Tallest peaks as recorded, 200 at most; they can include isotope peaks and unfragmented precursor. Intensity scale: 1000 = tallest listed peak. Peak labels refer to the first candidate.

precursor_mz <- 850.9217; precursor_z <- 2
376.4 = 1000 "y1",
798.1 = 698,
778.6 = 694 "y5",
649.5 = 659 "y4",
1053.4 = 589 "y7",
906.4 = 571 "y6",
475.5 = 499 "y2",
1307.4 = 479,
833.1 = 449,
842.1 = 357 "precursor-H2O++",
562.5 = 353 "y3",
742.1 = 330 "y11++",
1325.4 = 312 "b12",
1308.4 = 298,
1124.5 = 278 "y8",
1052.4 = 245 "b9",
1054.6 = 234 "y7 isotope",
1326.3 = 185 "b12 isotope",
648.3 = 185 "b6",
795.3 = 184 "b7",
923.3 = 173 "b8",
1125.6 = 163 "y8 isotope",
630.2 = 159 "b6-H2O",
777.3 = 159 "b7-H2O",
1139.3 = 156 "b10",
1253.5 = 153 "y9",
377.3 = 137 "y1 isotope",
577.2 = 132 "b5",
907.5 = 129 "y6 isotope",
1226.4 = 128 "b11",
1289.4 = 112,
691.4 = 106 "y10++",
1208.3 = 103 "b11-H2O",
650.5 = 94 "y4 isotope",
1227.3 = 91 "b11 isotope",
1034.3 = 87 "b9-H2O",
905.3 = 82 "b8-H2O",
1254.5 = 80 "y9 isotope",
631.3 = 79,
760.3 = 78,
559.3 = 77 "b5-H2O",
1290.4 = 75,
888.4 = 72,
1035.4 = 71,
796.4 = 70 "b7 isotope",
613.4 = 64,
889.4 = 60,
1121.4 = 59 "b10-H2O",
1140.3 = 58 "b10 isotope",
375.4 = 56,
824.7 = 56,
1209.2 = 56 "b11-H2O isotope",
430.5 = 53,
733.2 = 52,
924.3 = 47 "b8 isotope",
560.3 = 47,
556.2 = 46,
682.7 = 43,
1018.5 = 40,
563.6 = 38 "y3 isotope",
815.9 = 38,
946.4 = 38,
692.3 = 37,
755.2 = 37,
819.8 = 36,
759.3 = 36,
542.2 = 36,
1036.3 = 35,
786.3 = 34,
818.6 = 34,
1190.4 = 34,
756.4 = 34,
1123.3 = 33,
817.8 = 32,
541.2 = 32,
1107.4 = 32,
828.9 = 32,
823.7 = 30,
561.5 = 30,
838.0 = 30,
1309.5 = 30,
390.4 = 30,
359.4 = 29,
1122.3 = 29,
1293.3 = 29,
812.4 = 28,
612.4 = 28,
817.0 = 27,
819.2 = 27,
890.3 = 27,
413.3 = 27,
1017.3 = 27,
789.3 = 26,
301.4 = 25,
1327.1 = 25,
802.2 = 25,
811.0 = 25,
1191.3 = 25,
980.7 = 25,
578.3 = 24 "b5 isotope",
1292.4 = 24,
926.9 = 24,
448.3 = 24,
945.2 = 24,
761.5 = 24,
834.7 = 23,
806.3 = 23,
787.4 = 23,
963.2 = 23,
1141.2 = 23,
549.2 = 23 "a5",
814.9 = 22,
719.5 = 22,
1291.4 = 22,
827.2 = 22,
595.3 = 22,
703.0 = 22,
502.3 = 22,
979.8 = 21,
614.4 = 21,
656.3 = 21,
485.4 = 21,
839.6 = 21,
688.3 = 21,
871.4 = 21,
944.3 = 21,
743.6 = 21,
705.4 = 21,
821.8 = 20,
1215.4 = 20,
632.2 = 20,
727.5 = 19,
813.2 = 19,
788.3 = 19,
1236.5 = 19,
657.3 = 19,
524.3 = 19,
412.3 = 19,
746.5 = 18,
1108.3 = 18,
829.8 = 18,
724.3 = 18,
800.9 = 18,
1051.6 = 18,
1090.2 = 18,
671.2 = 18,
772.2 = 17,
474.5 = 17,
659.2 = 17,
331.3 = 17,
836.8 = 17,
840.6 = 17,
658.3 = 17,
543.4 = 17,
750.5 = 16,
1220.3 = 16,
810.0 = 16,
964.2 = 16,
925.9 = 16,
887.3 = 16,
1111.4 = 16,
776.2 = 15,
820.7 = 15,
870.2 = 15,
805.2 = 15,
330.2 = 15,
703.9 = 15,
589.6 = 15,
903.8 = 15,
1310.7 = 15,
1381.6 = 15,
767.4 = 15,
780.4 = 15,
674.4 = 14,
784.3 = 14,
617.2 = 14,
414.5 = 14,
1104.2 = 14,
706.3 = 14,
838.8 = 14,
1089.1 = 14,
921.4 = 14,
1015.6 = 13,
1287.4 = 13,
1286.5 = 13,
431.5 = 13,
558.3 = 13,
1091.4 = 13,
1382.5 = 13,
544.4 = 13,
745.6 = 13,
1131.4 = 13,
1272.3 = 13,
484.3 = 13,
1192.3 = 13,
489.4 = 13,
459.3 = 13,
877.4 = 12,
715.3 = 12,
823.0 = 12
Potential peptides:
- SMTQEAFQESSVK(+229.16), 0.99
Mods: a TMT 6/10/11-plex tag on K13
Formula: C69[13C]4H118N17[15N]O26S
Calculated mass: 1699.8290 Da
Explained intensity: 61%
Cleavages seen: 11 of 12
Source protein: SUN domain-containing protein 2 (Sun2, Q8BJS4)
Residues: 411-423
Taxon: Mus musculus
Neutral mass: 1699.829 Da

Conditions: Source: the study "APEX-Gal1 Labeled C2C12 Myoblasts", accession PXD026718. The sample analysed here came from Mus musculus. The sample: strain: C2C12; material: myoblast cells; treatment: APEX-galectin-1 proximity labeling; extract: streptavidin enrichment of biotinylated proteins. Peptides were generated by digestion with trypsin. Spectra were acquired by CID fragmentation; the instrument was Orbitrap Fusion. Fragment m/z values are accurate only to about 0.5.